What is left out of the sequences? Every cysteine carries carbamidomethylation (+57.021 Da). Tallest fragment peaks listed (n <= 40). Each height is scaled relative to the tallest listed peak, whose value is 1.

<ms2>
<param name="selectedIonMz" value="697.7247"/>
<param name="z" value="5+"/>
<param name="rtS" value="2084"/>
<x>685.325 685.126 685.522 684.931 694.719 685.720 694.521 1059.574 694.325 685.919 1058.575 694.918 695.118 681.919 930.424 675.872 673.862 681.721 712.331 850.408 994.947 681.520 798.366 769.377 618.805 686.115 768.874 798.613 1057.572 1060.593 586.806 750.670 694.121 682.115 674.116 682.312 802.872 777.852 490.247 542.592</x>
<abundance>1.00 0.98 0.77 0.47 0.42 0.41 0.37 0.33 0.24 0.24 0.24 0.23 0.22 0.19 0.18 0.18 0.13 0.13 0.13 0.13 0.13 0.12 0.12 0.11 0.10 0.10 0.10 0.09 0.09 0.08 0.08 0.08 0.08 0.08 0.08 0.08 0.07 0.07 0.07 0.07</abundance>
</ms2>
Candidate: RHM(ox)RTHSGEKPYECYICHARFTQSGTMK
Confidence: low, 60%
Assignments: 542.59 (b13+++), 618.81 (b10++), 694.12 (precursor-H2O^5), 694.33 (precursor-NH3^5), 694.52 (precursor-NH3^5 isotope), 694.72 (precursor-NH3^5 2nd isotope), 694.92 (precursor-NH3^5 3rd isotope), 712.33 (y12++), 768.87 (y13++), 769.38 (y13++ isotope), 850.41 (y14++), 930.42 (y15++), 994.95 (y16++)

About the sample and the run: The sample material stems from Homo sapiens. Sample conditions: strain: U2OS; treatment: hydroxyurea; time: 24 h; extract: His10-SUMO-2 conjugate purification (denaturing). Cleaved with trypsin. Acquired with HCD fragmentation.